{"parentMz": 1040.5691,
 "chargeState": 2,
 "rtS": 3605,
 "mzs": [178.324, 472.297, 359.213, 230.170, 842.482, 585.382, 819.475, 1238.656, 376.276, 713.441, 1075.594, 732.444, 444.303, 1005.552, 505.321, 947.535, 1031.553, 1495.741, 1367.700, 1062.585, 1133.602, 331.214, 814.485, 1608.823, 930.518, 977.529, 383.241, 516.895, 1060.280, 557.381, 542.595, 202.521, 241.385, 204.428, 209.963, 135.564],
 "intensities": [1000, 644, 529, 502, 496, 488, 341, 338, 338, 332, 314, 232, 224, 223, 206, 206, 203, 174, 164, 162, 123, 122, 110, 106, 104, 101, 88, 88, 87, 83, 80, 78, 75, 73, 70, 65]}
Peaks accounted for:
376.28 y1 +K[TMT6plex]
505.32 y2 +E
732.44 y5 +GGL
819.48 y6 +S
947.54 y7 +Q
1075.59 y9 +GA
1238.66 y10 +Y
1367.70 y11 +E
359.21 b1 +[TMT6plex]-E
472.30 b2 +L
585.38 b3 +I
713.44 b4 +Q
842.48 b5 +E
1005.55 b6 +Y
1133.60 b8 +GA
930.52 y7-17
331.21 a1
444.30 a2
557.38 a3
814.49 a5
230.17 intact tag
Plausible peptides:
1. [TMT6plex]-ELIQEYGAQSGGLEK[TMT6plex] (very strong)
Molecular formula: C86[13C]8H152N20[15N]2O30; Precursor error: -0.8 ppm; Taxon: Homo sapiens; Observed mass: 2079.124 Da; Order not shown by the fragments: G7-A8, G11-L13

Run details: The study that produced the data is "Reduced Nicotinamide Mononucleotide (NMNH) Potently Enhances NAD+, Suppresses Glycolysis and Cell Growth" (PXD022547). Origin (species): Homo sapiens. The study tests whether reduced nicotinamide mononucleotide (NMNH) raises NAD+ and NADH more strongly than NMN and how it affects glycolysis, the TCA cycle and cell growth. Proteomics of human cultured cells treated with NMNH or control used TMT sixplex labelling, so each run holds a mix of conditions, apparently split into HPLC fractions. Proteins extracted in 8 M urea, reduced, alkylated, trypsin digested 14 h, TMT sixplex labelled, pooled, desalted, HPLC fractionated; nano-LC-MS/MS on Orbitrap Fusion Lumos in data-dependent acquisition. Sample conditions: material: cultured cells. The digesting enzyme was trypsin. Fragmentation: HCD; instrument: Orbitrap Fusion Lumos.